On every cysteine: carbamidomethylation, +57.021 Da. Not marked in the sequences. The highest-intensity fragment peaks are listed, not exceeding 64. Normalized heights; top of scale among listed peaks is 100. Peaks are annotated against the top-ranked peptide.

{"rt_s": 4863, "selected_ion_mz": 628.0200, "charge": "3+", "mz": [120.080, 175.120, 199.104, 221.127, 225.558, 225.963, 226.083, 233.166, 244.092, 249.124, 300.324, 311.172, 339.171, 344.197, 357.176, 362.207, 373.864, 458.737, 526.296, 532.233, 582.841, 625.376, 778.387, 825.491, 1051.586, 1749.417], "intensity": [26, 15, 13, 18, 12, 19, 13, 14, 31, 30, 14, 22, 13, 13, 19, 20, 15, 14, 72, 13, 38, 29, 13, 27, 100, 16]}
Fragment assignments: y1 +R (175.120), y5 (625.376), y7 +SL (825.491), y9 +PE (1051.586), y9++ (526.296), y10++ +L (582.841), b2 +EN (244.092), b3 +L (357.176), b2-H2O (226.083), int(TF-CO) (221.127), int(TF) (249.124), int(LTF-H2O) (344.197), int(LTF) (362.207), imm. F (120.080)
Top hit: ENLLTFLPESLSLLHR
Assignment confidence: probable, 90%
Precursor error: +1.2 ppm
Matched intensity: 72%
Cleavages seen: 7 of 15
Measured neutral mass: 1881.038 Da
Residues the ladder does not order: E1-N2, L4-F6, P8-E9, S10-L11, S12-H15

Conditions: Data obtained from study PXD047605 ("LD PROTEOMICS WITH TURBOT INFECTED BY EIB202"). The origin of the sample is Scophthalmus maximus. Conditions of this sample: material: liver lipid droplets; time: 48 hours post-injection; treatment: PBS injection (control). The sample was digested using trypsin. Mass spectrometer: Q Exactive HF. Fragmentation method: HCD.